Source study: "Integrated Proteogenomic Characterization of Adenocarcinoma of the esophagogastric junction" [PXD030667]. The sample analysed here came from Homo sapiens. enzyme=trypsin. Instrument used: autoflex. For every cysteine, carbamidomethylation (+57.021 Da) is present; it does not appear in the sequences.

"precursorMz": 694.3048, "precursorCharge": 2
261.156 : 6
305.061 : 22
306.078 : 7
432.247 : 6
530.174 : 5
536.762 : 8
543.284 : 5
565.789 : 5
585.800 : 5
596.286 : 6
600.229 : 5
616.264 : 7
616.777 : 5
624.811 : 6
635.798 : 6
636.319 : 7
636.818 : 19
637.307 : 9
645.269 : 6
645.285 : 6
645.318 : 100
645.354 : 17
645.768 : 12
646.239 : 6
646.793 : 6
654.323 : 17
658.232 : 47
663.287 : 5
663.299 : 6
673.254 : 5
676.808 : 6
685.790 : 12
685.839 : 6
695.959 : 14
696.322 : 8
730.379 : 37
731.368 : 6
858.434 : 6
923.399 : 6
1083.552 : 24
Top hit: HS(ph)PQQPSNGSLR [90%]
Chemical formula: C53H87N20O22P | Calculated mass: 1386.6041 Da | Intensity explained: 53% | Bonds covered: 4 of 11 | Protein's organism: Homo sapiens
Fragment annotation:
parent-H3PO4++: 645.32
b5+: 658.23
y7+: 730.38
y10+: 1083.55
b2+: 305.06
parent-NH3++: 685.79
y8+: 858.43
y4+: 432.25
y11-H2O++: 616.78
b4+: 530.17